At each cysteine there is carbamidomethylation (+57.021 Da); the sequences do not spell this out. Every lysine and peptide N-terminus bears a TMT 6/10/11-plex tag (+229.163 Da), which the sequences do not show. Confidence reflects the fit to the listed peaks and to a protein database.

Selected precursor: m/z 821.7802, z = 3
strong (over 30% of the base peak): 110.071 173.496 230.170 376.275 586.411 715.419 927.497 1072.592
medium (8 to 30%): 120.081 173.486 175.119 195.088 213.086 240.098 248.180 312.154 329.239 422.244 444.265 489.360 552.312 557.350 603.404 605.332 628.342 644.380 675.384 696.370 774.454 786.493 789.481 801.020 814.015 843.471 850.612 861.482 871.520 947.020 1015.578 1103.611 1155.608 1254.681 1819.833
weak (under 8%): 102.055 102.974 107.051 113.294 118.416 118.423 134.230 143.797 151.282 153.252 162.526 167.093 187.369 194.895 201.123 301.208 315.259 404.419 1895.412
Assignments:
376.275 y1 +K
489.360 y2 +L
603.404 y3 +N
789.481 y4 +W
1015.578 y6 +PE
1072.592 y7 +G
605.332 y8++ +H
329.239 b1 +V
444.265 b2 +D
557.350 b3 +I
644.380 b4 +S
715.419 b5 +A
927.497 b7 +PD
1155.608 b9 +VE
1254.681 b10 +V
696.370 b11++ +H
167.093 internal-HG-CO
195.088 internal-HG
201.123 internal-IS
213.086 internal-PD
312.154 internal-PDV
102.055 E immonium
110.071 H immonium
230.170 intact tag
Possible identities:
* VDISAPDVEVHGPEWNLK, very strong, 99%
Mods: only the fixed ones; Chemical formula: C106[13C]8H177N25[15N]2O33; Calculated mass: 2462.3211 Da; Mass error: -1.0 ppm; Explained intensity: 53%
Probable co-eluting peptide: ISSSAVSIEESSSLAAEPLK (3+, m/z 821.79): y3 586.411, b5 675.384, b6 774.454, y5 786.493, b7 861.482, b9 1103.611

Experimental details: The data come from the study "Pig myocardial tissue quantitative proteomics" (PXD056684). Sample species: Sus scrofa domesticus. Proteolytic enzyme: trypsin. Fragmentation: HCD; instrument: Orbitrap Fusion.